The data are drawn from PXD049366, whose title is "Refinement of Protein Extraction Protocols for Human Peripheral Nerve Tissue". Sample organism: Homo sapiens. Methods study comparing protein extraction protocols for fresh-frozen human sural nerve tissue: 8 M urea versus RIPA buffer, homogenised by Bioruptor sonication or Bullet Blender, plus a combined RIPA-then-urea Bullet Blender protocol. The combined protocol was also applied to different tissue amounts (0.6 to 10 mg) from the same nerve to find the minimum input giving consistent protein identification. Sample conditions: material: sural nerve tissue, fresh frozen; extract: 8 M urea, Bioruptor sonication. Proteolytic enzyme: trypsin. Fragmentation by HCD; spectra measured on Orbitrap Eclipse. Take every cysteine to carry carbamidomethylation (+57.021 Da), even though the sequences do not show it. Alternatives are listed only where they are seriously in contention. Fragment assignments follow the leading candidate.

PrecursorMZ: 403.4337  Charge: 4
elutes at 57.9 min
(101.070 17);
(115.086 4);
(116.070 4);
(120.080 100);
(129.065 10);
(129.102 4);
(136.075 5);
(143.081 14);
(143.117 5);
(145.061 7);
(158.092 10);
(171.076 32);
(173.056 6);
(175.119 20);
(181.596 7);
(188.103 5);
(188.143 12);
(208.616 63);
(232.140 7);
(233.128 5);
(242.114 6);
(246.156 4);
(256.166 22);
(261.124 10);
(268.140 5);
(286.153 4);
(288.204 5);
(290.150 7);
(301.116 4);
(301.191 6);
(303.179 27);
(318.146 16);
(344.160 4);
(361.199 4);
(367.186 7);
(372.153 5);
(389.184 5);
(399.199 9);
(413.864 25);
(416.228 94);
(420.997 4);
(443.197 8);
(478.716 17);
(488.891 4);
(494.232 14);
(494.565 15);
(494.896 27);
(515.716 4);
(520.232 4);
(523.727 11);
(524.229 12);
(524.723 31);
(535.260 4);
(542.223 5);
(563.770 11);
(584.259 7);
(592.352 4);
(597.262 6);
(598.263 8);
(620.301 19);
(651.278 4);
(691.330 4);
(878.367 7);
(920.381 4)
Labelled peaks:
m/z 175.12: y_1
m/z 303.18: y_2
m/z 367.19: y_6++
m/z 584.26: y_10++
m/z 158.09: y_1-NH3
m/z 286.15: y_2-NH3
m/z 101.07: a_1
Possible sequences:
* QDLSEAM[+15.9949]SMGELQR | medium
* QDLSEAMSM[+15.9949]GELQR | very low
Protein's organism: Homo sapiens
Measured neutral mass: 1609.706 Da